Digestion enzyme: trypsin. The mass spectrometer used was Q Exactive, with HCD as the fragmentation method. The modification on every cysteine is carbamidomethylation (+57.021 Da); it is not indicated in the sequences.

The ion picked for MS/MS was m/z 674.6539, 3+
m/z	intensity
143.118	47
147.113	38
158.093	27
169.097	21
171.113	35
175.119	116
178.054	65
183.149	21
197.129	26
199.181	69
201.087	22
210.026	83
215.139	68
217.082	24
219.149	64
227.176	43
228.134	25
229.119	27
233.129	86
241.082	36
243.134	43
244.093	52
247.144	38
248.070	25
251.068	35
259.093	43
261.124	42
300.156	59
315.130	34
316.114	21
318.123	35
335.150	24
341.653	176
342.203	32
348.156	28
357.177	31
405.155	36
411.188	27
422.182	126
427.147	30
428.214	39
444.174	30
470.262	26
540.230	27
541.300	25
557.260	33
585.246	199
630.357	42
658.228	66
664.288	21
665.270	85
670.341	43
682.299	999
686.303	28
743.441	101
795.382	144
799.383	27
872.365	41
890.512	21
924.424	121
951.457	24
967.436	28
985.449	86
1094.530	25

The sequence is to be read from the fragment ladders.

The precursor at m/z 674.6539, charge 3+, has a neutral mass of 2020.940 Da.

y series (read from the C-terminus; start 19.018, water plus a proton):
y1 175.119: +156.101 = R
y2 335.150: +160.031 = C(+57.02)
y3 422.182: +87.032 = S
y4 585.246: +163.064 = Y
y5 682.299: +97.053 = P
y6 795.382: +113.083 = L/I
y7 924.424: +129.042 = E
y9 1094.530: +170.106 = a gap that could be A + V, or G + L/I
Difference between MH+ and the last y ion: 927.42 = an unassigned stretch

With a proton (1.007) as the starting point, the b ladder from the N-terminus reads:
b2 227.176: +226.169 = a gap consistent with L/I + L/I
b3 342.203: +115.027 = D
b4 470.262: +128.059 = Q
b5 541.300: +71.038 = A
b6 670.341: +129.041 = E
b7 799.383: +129.042 = E
b? 985.449: +186.066 = a gap that could be W, or A + D, or E + G

b 799.383 plus y 1094.530 differs from the neutral mass plus two protons by 129.04 = E
b 985.449 plus y 1094.530 differs from the neutral mass plus two protons by 57.02 = G
b 985.449 plus y 924.424 differs from the neutral mass plus two protons by 113.08 = L/I

Reading, N- to C-terminus: [226.169]DQAEEEGLELPYSCR (unresolved stretches are given as masses). Read L as L or I.

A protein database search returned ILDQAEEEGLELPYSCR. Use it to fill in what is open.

The gap of 226.169 is IL, calculated 226.168.
The peptide's calculated mass is 2020.941 Da.

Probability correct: 0.99
Assigned peaks:
143.118  internal GL-CO
158.093  y1-NH3
171.113  internal GL
175.119  y1
199.181  a2
201.087  internal AE
215.139  internal LE-CO
227.176  b2
229.119  internal LD
233.129  internal PY-CO
241.082  internal EE-H2O
243.134  internal LE
244.093  internal DQ
248.070  internal SC
259.093  internal EE
261.124  internal PY
300.156  internal EGL
315.130  internal DQA
316.114  internal EEG
318.123  y2-NH3
335.150  y2
341.653  y5^2+
342.203  b3
348.156  internal PYS
357.177  internal LDQ
405.155  y3-NH3
422.182  y3
428.214  internal LDQA
444.174  internal DQAE
470.262  b4
541.300  b5
585.246  y4
664.288  y5-H2O
665.270  y5-NH3
670.341  b6
682.299  y5
795.382  y6
799.383  b7
924.424  y7
967.436  b9-H2O
985.449  b9
1094.530  y9